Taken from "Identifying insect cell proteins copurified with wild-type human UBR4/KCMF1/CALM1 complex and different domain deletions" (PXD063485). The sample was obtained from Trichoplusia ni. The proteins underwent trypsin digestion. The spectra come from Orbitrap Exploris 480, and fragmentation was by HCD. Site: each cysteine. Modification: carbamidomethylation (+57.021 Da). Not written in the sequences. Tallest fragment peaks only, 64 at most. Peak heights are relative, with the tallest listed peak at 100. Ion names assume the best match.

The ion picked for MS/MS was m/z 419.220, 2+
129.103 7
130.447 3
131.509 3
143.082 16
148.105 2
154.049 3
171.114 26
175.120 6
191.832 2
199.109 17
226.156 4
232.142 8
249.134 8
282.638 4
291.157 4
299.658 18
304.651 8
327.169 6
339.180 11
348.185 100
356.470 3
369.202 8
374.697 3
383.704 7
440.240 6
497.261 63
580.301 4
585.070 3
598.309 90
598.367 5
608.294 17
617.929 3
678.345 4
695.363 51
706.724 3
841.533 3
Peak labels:
143.082	b2
171.114	int PT-CO
175.120	y1
199.109	int PT
232.142	y2
249.134	y5(2+)
299.658	y6(2+)
327.169	int APTG
339.180	y7-H2O(2+)
348.185	y7(2+)
369.202	y3
374.697	y8-H2O(2+)
383.704	y8(2+)
440.240	y4
497.261	y5
580.301	y6-H2O
598.309	y6
695.363	y7
Possible peptides:
1. AAPTGAHGR (prob. 99%)
Calculated monoisotopic mass: 836.4253 Da
Bonds covered: 8 of 8
Source protein: Protein purity of essence (LOC113494523, A0A7E5VK81)
Protein's organism: Trichoplusia ni
Order taken from the database: none